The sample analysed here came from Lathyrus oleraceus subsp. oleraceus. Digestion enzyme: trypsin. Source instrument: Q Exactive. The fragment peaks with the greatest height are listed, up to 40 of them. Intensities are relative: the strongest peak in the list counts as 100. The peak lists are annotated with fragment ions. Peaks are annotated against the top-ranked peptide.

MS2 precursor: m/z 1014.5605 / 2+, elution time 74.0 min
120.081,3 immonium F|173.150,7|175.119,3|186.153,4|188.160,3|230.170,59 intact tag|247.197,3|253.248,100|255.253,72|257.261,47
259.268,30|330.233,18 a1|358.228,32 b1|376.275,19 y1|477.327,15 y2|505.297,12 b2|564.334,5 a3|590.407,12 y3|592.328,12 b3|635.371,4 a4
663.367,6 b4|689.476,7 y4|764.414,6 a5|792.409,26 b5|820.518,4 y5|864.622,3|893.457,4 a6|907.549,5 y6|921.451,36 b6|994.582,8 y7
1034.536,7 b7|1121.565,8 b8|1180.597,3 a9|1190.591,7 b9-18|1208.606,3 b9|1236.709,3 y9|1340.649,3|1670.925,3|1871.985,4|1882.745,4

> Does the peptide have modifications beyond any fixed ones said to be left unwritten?
Yes, it is modified: a TMT 6/10/11-plex tag on the N-terminus and a TMT 6/10/11-plex tag on K14.

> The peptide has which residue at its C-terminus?
Lysine (K)

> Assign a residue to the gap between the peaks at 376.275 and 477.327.
Taking the difference yields 101.052, in agreement with threonine (T), residue mass 101.048.

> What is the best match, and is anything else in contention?
#1 (tmt)-QFSAEEISSMVLTK(tmt) (99%)